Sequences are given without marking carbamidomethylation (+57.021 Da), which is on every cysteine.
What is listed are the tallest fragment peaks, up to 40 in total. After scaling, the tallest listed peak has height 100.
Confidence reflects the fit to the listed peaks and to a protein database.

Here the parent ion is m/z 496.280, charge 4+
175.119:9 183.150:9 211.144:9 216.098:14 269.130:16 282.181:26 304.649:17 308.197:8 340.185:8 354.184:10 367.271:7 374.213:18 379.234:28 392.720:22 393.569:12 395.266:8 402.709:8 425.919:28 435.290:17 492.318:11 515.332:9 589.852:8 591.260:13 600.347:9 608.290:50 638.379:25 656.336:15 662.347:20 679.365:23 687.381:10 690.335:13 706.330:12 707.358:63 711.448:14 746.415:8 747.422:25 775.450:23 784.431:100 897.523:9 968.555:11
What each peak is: [(183.150, "internal PL-CO"), (211.144, "internal PL"), (269.130, "b4^2"), (282.181, "internal PLA"), (304.649, "b5^2"), (308.197, "internal PPL"), (354.184, "b6^2"), (379.234, "internal PPLA"), (392.720, "y7^2"), (393.569, "y11^3"), (395.266, "internal PLAI"), (402.709, "b7^2"), (425.919, "y12^3"), (492.318, "internal PPLAI"), (589.852, "y11^2"), (591.260, "b5-NH3"), (600.347, "y5"), (608.290, "b5"), (638.379, "y12^2"), (679.365, "a6"), (687.381, "y6"), (690.335, "b6-NH3"), (707.358, "b6"), (784.431, "y7"), (897.523, "y8"), (968.555, "y9")]
Rank 1: [+43.0058]-RHEAAVPPLAIPSARPEK (prob. 0.99)
Mods: carbamylation on the N-terminus
Molecular formula: C87H144N28O25
Monoisotopic mass: 1981.0857 Da
Matched intensity: 73%
Backbone bonds with an ion: 9 of 17
Species: Homo sapiens
Neutral mass: 1981.091 Da
Stretches of unproven order: R1-A4, P8-L9, A14-K18

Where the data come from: The sample comes from Homo sapiens. Protein digestion was performed with trypsin. Fragmentation by HCD.